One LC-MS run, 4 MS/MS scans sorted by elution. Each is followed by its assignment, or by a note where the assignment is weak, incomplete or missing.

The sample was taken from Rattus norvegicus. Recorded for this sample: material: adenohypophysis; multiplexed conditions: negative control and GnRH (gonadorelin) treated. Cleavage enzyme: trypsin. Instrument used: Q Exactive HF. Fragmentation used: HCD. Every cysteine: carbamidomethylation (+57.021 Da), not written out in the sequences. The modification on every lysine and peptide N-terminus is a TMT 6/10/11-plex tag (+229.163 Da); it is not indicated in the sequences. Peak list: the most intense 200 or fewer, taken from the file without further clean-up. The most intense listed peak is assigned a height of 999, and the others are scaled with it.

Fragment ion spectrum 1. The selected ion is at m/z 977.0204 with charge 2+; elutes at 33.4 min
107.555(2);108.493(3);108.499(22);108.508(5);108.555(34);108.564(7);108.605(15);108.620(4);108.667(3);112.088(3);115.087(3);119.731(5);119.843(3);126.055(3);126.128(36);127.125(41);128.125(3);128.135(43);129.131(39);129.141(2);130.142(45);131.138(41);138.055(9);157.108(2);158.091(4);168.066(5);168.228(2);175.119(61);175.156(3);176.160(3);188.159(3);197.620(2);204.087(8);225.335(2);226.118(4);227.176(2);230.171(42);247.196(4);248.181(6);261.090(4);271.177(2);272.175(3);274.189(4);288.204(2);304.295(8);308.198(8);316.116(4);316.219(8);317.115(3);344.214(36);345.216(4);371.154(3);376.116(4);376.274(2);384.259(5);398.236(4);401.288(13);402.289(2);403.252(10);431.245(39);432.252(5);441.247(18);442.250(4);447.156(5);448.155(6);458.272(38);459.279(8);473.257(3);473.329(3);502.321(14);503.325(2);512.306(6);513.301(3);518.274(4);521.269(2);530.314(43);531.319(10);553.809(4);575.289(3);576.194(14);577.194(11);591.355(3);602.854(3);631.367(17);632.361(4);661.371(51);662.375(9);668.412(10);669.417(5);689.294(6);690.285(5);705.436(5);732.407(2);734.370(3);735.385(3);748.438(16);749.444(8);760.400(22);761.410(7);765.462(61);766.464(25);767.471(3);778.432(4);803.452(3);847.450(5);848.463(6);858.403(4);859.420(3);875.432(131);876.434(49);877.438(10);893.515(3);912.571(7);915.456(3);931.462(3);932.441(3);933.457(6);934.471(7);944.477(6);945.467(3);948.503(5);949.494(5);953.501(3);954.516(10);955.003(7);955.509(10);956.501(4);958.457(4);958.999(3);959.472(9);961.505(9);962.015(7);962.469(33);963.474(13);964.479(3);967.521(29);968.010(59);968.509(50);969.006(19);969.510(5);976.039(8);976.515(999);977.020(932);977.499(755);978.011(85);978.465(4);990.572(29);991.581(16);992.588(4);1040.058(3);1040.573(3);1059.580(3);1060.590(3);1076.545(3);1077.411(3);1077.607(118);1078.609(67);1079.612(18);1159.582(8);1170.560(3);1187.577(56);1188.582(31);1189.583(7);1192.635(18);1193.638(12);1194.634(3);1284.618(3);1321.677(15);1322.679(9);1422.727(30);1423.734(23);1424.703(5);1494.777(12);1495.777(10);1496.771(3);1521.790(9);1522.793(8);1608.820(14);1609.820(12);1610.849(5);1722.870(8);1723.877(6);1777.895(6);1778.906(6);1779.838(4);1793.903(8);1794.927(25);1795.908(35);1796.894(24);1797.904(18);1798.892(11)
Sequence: NSVTEDSPQPPLPSVR at M+1 (confidence 99%)
Protein match: TP53-binding protein 1 (Tp53bp1, F1M842)
Protein's organism: Rattus norvegicus
Residues the ladder does not order: P11-L12, P13-S14
Fragment matches: 112.088 [imm R-NH3], 126.128 [reporter], 127.125 [reporter], 128.125 [reporter], 128.135 [reporter], 129.131 [reporter], 129.141 [reporter], 130.142 [reporter], 131.138 [reporter], 157.108 [y1-H2O+], 158.091 [y1-NH3+], 175.119 [y1+], 226.118 [internal PQ], 230.171 [whole tag], 274.189 [y2+], 308.198 [internal PPL], 316.219 [a1+], 344.214 [b1+], 345.216 [b1+ iso1], 403.252 [a2+], 431.245 [b2+], 432.252 [b2+ iso1], 441.247 [y4-NH3+], 442.250 [y4-NH3+ iso1], 458.272 [y4+], 459.279 [y4+ iso1], 502.321 [a3+], 503.325 [a3+ iso1], 512.306 [b3-H2O+], 530.314 [b3+], 531.319 [b3+ iso1], 591.355 [internal PPLPSV], 631.367 [b4+], 668.412 [y6+], 669.417 [y6+ iso1], 732.407 [a5+], 748.438 [y7-NH3+], 749.444 [y7-NH3+ iso1], 760.400 [b5+], 761.410 [b5+ iso1], 765.462 [y7+], 766.464 [y7+ iso1], 767.471 [y7+ iso2], 858.403 [b6-NH3+], 875.432 [b6+], 876.434 [b6+ iso1], 877.438 [b6+ iso2], 893.515 [y8+], 934.471 [a7+], 962.469 [b7+], 963.474 [b7+ iso1], 964.479 [b7+ iso2], 967.521 [p-H2O++], 968.010 [p-NH3++], 968.509 [p-NH3++ iso1], 969.006 [p-NH3++ iso2], 969.510 [p-NH3++ iso3], 976.515 [p++], 977.020 [p++ iso1], 990.572 [y9+], 991.581 [y9+ iso1], 992.588 [y9+ iso2], 1077.607 [y10+], 1078.609 [y10+ iso1], 1079.612 [y10+ iso2], 1159.582 [a9+], 1170.560 [b9-NH3+], 1187.577 [b9+], 1188.582 [b9+ iso1], 1189.583 [b9+ iso2], 1192.635 [y11+], 1193.638 [y11+ iso1], 1194.634 [y11+ iso2], 1284.618 [b10+], 1321.677 [y12+], 1322.679 [y12+ iso1], 1422.727 [y13+], 1423.734 [y13+ iso1], 1494.777 [b12+], 1495.777 [b12+ iso1], 1496.771 [b12+ iso2], 1521.790 [y14+], 1522.793 [y14+ iso1], 1608.820 [y15+], 1609.820 [y15+ iso1]

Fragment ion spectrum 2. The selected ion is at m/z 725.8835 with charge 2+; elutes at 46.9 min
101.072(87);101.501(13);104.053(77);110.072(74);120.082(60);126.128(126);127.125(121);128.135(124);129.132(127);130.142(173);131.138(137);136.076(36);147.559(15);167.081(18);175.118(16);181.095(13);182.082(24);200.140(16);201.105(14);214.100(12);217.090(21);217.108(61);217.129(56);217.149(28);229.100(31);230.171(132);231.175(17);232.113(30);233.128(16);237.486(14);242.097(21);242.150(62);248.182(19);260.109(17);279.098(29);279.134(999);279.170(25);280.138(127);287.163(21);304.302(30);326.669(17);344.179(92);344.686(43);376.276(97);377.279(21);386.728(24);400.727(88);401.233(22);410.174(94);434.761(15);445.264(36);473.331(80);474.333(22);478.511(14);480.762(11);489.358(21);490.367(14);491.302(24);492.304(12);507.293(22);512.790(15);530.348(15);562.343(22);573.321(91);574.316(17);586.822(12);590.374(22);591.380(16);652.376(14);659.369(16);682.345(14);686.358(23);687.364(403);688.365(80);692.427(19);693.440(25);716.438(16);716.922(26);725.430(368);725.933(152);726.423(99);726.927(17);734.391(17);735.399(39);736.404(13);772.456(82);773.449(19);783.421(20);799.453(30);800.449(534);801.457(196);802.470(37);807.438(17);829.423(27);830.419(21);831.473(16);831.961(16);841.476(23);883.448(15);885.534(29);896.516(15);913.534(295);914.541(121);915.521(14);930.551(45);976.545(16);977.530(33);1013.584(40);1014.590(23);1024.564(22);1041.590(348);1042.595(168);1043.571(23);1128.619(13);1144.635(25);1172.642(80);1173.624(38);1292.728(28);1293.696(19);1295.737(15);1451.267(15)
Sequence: NTQNLIQMPY (confidence 80%); else NTQNLLQMPY (confidence 20%)
Leucine and isoleucine cannot be told apart here.
Fragment matches (best match): 101.072 [imm Q], 104.053 [imm M], 126.128 [reporter], 127.125 [reporter], 128.135 [reporter], 129.132 [reporter], 130.142 [reporter], 131.138 [reporter], 136.076 [imm Y], 182.082 [y1+], 201.105 [internal MP-CO], 229.100 [internal MP], 230.171 [whole tag], 231.175 [whole tag iso1], 232.113 [internal QM-CO], 242.150 [internal IQ], 260.109 [internal QM], 279.134 [y2+], 280.138 [y2+ iso1], 410.174 [y3+], 445.264 [b2+], 573.321 [b3+], 659.369 [a4+], 687.364 [b4+], 688.365 [b4+ iso1], 772.456 [a5+], 783.421 [b5-NH3+], 800.449 [b5+], 801.457 [b5+ iso1], 885.534 [a6+], 913.534 [b6+], 914.541 [b6+ iso1], 1024.564 [b7-NH3+], 1041.590 [b7+], 1042.595 [b7+ iso1], 1144.635 [a8+], 1172.642 [b8+]

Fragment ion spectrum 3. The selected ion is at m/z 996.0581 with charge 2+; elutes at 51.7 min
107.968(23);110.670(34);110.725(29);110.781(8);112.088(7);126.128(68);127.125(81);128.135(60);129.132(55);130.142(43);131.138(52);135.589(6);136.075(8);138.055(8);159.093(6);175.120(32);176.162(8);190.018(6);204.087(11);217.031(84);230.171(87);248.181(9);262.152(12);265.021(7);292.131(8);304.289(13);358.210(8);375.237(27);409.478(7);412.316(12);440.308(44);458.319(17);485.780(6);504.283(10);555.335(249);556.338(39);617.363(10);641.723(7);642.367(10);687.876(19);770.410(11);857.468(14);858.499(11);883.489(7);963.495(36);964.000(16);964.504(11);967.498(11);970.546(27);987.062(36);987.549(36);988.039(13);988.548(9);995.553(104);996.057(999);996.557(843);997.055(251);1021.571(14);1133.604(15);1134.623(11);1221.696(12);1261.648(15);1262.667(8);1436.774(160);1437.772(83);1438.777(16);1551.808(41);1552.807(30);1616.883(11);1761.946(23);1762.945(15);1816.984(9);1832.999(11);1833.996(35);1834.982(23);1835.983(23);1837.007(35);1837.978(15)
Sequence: PLDSQSIYQLIEISR (confidence 99%)
Protein match: Secretogranin-2 (Scg2, P10362)
Protein's organism: Rattus norvegicus
Residues the ladder does not order: P1-L2
Fragment matches: 112.088 [imm R-NH3], 126.128 [reporter], 127.125 [reporter], 128.135 [reporter], 129.132 [reporter], 130.142 [reporter], 131.138 [reporter], 136.075 [imm Y], 175.120 [y1+], 230.171 [whole tag], 262.152 [y2+], 292.131 [internal YQ], 358.210 [y3-NH3+], 375.237 [y3+], 412.316 [a2+], 440.308 [b2+], 504.283 [y4+], 555.335 [b3+], 556.338 [b3+ iso1], 617.363 [y5+], 642.367 [b4+], 857.468 [b6+], 858.499 [y7+], 970.546 [b7+], 987.062 [p-H2O++], 987.549 [p-NH3++], 996.057 [p++], 996.557 [p++ iso1], 997.055 [p++ iso2], 1021.571 [y8+], 1133.604 [b8+], 1221.696 [y10+], 1261.648 [b9+], 1436.774 [y12+], 1437.772 [y12+ iso1], 1438.777 [y12+ iso2], 1551.808 [y13+], 1552.807 [y13+ iso1], 1616.883 [b12+], 1816.984 [b14+]

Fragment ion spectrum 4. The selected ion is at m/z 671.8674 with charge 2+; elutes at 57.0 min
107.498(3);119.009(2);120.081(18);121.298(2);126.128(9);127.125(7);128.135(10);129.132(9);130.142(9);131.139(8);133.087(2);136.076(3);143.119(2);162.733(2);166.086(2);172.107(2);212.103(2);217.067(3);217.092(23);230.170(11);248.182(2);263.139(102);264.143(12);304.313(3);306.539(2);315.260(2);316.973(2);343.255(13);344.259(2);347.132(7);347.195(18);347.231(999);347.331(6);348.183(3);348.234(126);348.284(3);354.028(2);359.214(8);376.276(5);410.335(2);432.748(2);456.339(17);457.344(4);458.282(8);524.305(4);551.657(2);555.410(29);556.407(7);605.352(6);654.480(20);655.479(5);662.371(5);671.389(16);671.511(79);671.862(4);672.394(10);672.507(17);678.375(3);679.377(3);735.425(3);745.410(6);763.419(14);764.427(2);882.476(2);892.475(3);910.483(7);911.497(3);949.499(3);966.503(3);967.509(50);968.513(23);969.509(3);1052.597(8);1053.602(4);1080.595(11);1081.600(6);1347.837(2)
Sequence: EVFGTFGIPF (confidence 85%)
Protein match: Ubiquitin carboxyl-terminal hydrolase 7 (Usp7, Q4VSI4)
Protein's organism: Rattus norvegicus
Residues the ladder does not order: none
Fragment matches: 120.081 [imm F], 126.128 [reporter], 127.125 [reporter], 128.135 [reporter], 129.132 [reporter], 130.142 [reporter], 131.139 [reporter], 166.086 [y1+], 230.170 [whole tag], 263.139 [y2+], 264.143 [y2+ iso1], 359.214 [b1+], 458.282 [b2+], 605.352 [b3+], 662.371 [b4+], 671.862 [p++], 735.425 [a5+], 745.410 [b5-H2O+], 763.419 [b5+], 764.427 [b5+ iso1], 892.475 [b6-H2O+], 910.483 [b6+], 949.499 [b7-H2O+], 966.503 [y9-H2O+], 967.509 [b7+], 968.513 [b7+ iso1], 969.509 [b7+ iso2], 1052.597 [a8+], 1053.602 [a8+ iso1], 1080.595 [b8+], 1081.600 [b8+ iso1]